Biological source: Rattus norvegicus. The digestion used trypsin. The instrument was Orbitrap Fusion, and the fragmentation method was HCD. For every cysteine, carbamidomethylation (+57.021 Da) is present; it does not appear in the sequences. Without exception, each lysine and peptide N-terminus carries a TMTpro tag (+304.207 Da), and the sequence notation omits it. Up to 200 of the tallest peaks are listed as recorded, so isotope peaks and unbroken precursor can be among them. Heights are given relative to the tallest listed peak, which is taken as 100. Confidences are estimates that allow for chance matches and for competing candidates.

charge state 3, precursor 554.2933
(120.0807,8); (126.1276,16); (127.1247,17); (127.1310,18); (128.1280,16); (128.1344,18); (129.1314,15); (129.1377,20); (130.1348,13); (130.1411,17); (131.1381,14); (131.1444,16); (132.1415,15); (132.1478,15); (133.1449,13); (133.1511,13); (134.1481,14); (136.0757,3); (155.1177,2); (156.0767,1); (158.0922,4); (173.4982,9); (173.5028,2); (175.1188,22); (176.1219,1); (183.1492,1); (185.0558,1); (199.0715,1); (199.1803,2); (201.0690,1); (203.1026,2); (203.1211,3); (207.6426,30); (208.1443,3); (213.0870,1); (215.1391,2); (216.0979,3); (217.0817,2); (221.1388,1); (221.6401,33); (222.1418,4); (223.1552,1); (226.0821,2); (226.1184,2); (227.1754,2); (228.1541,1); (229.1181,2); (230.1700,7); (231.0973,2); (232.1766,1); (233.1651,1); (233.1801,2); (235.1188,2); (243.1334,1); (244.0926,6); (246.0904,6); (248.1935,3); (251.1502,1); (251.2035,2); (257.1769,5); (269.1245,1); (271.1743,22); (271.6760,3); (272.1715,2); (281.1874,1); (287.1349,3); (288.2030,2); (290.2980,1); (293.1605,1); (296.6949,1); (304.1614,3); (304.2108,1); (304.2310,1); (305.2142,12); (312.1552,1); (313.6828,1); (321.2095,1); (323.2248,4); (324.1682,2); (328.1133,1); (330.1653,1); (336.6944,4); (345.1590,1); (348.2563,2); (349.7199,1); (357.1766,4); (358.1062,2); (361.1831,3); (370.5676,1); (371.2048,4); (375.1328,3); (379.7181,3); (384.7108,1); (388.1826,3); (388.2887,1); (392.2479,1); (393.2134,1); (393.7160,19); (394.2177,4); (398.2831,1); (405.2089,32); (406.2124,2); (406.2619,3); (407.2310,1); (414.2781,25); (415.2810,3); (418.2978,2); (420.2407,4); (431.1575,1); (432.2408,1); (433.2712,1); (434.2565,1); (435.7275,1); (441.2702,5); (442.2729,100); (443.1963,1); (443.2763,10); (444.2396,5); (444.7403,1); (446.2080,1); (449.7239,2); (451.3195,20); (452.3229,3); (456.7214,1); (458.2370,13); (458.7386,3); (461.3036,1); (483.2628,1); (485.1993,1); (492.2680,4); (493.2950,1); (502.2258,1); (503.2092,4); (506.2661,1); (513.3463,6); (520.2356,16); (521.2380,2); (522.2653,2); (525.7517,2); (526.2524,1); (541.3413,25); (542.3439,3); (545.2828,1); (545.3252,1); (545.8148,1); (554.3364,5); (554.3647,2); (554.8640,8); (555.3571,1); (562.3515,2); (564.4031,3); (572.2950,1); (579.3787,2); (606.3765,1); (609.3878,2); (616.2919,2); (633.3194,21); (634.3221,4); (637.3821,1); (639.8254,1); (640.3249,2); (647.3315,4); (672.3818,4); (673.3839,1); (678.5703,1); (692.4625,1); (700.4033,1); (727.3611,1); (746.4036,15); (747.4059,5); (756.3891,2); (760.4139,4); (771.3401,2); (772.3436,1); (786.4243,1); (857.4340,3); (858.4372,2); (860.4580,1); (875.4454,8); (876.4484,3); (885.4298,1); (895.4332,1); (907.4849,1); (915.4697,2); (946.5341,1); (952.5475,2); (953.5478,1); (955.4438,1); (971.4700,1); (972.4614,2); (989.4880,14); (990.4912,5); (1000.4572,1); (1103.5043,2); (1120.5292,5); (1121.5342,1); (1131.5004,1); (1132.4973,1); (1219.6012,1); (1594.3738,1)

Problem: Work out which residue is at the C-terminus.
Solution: Arginine, written R.

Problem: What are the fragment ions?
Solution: reporter 126.1276; reporter 127.1247; reporter 127.1310; reporter 128.1280; reporter 128.1344; reporter 129.1314; reporter 129.1377; reporter 130.1348; reporter 130.1411; reporter 131.1381; reporter 131.1444; reporter 132.1415; reporter 132.1478; reporter 133.1449; reporter 133.1511; reporter 134.1481; y1-NH3 158.0922; y1 175.1188; y1 13C 176.1219; int DT-H2O 199.0715; int LL-CO 199.1803; int TE-CO 203.1026; int TE-H2O 213.0870; int EL-CO 215.1391; int NE-CO 216.0979; int DT 217.0817; b1 2+ 221.6401; b1 2+ 13C 222.1418; int NE-H2O 226.0821; int LL 227.1754; int LD 229.1181; int TE 231.0973; int EL 243.1334; int NE 244.0926; int MN 246.0904; b2 2+ 271.1743; b2 2+ 13C 271.6760; y2-NH3 287.1349; y2 304.1614; intact tag 305.2142; int LDT-H2O 312.1552; int LDT 330.1653; b3 2+ 336.6944; int VMN 345.1590; int NEL 357.1766; int MNE 375.1328; b4-H2O 2+ 384.7108; y3-NH3 388.1826; b4 2+ 393.7160; b4 2+ 13C 394.2177; y3 405.2089; y3 13C 406.2124; a1 414.2781; a1 13C 415.2810; b1 442.2729; b1 13C 443.2763; b5-NH3 2+ 449.7239; b5 2+ 458.2370; b5 2+ 13C 458.7386; y4-H2O 502.2258; y4-NH3 503.2092; b6-NH3 2+ 506.2661; a2 513.3463; y4 520.2356; y4 13C 521.2380; b2 541.3413; b2 13C 542.3439; y5-NH3 616.2919; y5 633.3194; y5 13C 634.3221; b3 672.3818; b3 13C 673.3839; y6 746.4036; y6 13C 747.4059; b4 786.4243; y7-H2O 857.4340; y7-H2O 13C 858.4372; y7 875.4454; y7 13C 876.4484; b5 915.4697; y8-H2O 971.4700; y8-NH3 972.4614; y8 989.4880; y8 13C 990.4912; y9-NH3 1103.5043; y9 1120.5292; y9 13C 1121.5342; y10 1219.6012

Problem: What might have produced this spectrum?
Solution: HVMNELLDTER
Reliability: firm

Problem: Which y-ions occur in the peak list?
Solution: y1, y2, y3, y4, y5, y6, y7, y8, y9 and y10.